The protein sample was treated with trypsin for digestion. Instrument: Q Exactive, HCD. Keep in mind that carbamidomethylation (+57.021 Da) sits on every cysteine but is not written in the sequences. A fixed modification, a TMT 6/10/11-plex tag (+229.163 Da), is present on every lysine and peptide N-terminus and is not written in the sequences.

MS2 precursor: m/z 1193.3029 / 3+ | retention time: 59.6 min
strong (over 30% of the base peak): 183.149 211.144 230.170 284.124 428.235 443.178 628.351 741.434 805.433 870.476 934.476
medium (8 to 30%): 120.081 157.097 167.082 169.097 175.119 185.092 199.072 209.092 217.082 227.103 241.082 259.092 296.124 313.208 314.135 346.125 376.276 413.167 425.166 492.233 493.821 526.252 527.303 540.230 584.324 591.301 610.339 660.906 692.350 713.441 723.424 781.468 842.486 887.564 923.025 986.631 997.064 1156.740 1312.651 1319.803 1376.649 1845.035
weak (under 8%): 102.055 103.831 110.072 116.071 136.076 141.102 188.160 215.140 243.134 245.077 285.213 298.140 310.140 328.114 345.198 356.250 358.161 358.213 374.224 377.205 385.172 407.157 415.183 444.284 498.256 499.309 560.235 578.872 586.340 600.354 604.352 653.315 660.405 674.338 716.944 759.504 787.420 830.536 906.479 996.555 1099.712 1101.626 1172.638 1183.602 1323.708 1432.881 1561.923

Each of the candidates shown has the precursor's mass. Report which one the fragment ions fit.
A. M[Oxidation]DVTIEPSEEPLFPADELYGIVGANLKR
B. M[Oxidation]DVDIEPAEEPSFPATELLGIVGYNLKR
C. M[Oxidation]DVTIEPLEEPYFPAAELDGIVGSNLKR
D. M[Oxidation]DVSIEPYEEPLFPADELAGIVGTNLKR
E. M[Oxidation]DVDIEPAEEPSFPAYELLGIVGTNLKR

M[Oxidation]DVTIEPSEEPLFPADELYGIVGANLKR, labeled A. Count the b and y ions that match: 27 for A, 5 for B, 8 for C, 5 for D and 5 for E.

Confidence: high
Matched peaks: 102.055 [imm E], 120.081 [imm F], 136.076 [imm Y], 175.119 [y1], 230.170 [cleaved tag], 284.124 [internal PAD], 296.124 [internal EPS-H2O], 314.135 [internal EPS], 328.114 [internal SEE-H2O], 346.125 [internal SEE], 358.161 [internal DEL], 358.213 [internal PLF], 377.205 [b1], 413.167 [internal PADE], 428.235 [b2-CH4SO], 443.178 [internal EPSE], 444.284 [y6^2+], 492.233 [b2], 493.821 [y7^2+], 526.252 [internal PADEL], 527.303 [b3-CH4SO], 540.230 [internal PSEEP], 578.872 [y9^2+], 591.301 [b3], 628.351 [b4-CH4SO], 653.315 [internal PSEEPL], 660.405 [y10^2+], 674.338 [b4-H2O], 692.350 [b4], 716.944 [y11^2+], 741.434 [b5-CH4SO], 759.504 [y4], 781.468 [y12^2+], 787.420 [b5-H2O], 805.433 [b5], 830.536 [y5], 870.476 [b6-CH4SO], 887.564 [y6], 906.479 [a6], 923.025 [y15^2+], 934.476 [b6], 986.631 [y7], 996.555 [y16^2+], 997.064 [y16^2+ M+1], 1099.712 [y8], 1101.626 [y18^2+], 1156.740 [y9], 1183.602 [b9-CH4SO], 1312.651 [b10-CH4SO], 1319.803 [y10], 1376.649 [b10], 1432.881 [y11], 1561.923 [y12], 1845.035 [y15]